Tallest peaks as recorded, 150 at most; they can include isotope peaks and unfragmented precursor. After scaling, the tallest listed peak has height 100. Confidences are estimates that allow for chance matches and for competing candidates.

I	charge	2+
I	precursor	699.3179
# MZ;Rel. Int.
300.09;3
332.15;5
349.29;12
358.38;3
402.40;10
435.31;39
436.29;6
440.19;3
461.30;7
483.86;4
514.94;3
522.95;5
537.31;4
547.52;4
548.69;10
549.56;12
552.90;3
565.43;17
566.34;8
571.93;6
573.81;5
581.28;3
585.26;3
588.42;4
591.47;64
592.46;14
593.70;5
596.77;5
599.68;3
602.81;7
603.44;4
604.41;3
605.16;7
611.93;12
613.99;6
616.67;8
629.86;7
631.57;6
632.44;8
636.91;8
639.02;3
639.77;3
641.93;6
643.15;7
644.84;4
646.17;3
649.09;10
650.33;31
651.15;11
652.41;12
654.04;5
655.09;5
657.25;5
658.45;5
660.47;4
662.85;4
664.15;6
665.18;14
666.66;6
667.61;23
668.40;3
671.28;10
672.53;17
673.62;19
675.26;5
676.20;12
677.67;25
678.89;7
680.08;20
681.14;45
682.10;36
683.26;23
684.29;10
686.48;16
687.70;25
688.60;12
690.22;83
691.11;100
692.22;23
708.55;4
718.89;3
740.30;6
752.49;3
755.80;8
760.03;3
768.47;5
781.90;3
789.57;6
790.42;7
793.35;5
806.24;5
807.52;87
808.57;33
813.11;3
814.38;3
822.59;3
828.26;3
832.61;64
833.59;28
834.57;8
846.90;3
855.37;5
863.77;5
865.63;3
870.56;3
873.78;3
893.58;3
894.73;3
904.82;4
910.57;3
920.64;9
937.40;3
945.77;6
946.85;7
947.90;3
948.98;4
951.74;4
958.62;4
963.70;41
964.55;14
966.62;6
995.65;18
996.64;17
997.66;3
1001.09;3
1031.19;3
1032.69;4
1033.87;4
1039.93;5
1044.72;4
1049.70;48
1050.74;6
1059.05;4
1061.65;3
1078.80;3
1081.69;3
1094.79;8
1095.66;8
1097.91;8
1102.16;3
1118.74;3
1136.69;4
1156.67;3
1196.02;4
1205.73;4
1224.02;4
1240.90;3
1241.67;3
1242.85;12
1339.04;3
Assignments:
349.29,y3
591.47,y5
963.70,y8
435.31,b3
807.52,b6
920.64,b7
1049.70,b8
1136.69,b9
790.42,b6-NH3
1205.73,b10-H2O
690.22,precursor-H2O 2+
436.29,b3 isotope
592.46,y5 isotope
808.57,b6 isotope
964.55,y8 isotope
1050.74,b8 isotope
Best candidate: RYDQEDIESSR - near certain, 99%
Modifications: none | Elemental formula: C56H88N18O24 | Calculated mass: 1396.6219 Da | Precursor error: -0.5 ppm | Explained intensity: 29% | Bonds covered: 5 of 10 | Precursor neutral mass: 1396.621 Da

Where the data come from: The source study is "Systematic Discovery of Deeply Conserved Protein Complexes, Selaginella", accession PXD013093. The sample analysed here came from Selaginella moellendorffii. Enzymatic digestion was performed using trypsin. Note that the instrument was Orbitrap Fusion Lumos. Fragment masses are of low resolution, good to about 0.5 m/z.